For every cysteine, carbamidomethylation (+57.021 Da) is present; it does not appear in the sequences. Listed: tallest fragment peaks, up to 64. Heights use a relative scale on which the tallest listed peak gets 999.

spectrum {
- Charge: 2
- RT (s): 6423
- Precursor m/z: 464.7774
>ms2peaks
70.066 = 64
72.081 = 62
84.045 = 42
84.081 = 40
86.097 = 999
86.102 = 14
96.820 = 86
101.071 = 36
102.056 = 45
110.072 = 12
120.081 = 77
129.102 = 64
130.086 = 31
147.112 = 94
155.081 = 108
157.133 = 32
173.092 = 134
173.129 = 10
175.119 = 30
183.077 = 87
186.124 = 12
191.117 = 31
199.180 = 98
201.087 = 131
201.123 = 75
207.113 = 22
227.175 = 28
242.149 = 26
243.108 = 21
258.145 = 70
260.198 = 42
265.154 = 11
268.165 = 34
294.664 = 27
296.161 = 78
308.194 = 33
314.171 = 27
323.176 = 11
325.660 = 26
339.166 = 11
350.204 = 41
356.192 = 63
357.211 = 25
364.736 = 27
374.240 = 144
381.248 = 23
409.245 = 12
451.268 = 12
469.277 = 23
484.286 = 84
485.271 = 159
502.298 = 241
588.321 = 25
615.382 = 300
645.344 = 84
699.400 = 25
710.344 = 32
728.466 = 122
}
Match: EALLQNLK
Assignment confidence: 99%
Mods: none
Calculated monoisotopic mass: 927.5389 Da
Mass error: +1.4 ppm
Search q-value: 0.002
Cleavage: one end was not made by the enzyme
Order not shown by the fragments: E1-A2
Peaks accounted for: 84.045 -> imm E-18, 84.081 -> imm K-17, 86.097 -> imm L/I, 101.071 -> imm Q, 102.056 -> a1, 129.102 -> y1-18, 130.086 -> y1-17, 147.112 -> y1, 173.092 -> a2, 183.077 -> b2-18, 199.180 -> int LL-28, 201.087 -> b2, 227.175 -> int LL, 242.149 -> int LQ, 243.108 -> int QN, 260.198 -> y2, 296.161 -> b3-18, 308.194 -> y5^2, 314.171 -> b3, 356.192 -> int LQN, 357.211 -> y3-17, 364.736 -> y6^2, 374.240 -> y3, 409.245 -> b4-18, 469.277 -> int LLQN, 484.286 -> y4-18, 485.271 -> y4-17, 502.298 -> y4, 615.382 -> y5, 728.466 -> y6

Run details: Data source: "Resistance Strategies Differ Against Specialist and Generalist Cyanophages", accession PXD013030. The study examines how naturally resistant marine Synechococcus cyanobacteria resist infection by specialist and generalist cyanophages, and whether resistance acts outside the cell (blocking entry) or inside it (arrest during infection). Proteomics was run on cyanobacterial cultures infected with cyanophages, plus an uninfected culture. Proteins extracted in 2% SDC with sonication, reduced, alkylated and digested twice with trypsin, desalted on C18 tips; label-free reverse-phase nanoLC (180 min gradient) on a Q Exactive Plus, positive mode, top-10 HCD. Experimental condition: organism: Synechococcus; treatment: uninfected. Digestion protease: trypsin. Fragmentation type: HCD.